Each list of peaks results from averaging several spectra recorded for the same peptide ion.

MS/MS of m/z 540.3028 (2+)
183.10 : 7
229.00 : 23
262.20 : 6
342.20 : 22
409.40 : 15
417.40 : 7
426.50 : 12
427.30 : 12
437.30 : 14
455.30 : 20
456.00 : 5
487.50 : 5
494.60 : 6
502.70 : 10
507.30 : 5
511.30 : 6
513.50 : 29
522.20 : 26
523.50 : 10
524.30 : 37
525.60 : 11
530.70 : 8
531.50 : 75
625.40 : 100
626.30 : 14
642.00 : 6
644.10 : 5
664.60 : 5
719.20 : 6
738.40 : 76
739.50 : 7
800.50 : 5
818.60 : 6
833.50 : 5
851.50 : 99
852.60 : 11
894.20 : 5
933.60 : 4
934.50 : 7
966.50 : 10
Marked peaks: 262.20 -> y2 +DK, 524.30 -> y4 +YV, 625.40 -> y5 +T, 738.40 -> y6 +L, 851.50 -> y7 +L, 426.50 -> y7++, 966.50 -> y8 +D, 229.00 -> b2 +LD, 342.20 -> b3 +L, 455.30 -> b4 +L, 818.60 -> b7 +TYV, 933.60 -> b8 +D, 507.30 -> y4-NH3, 833.50 -> y7-H2O, 437.30 -> b4-H2O, 800.50 -> b7-H2O, 427.30 -> a4, 531.50 -> precursor-H2O++, 626.30 -> y5 M+1, 739.50 -> y6 M+1, 852.60 -> y7 M+1
First choice: LDLLTYVDK
Certainty: confident, 99%
Chemical formula: C50H82N10O16
Calculated mass: 1078.5910 Da
Bonds covered: 7 of 8
Species: Schizosaccharomyces pombe

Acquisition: Source organism: Schizosaccharomyces pombe. Fragmentation | CID. Fragments were measured at unit resolution, so match them within 0.5 m/z.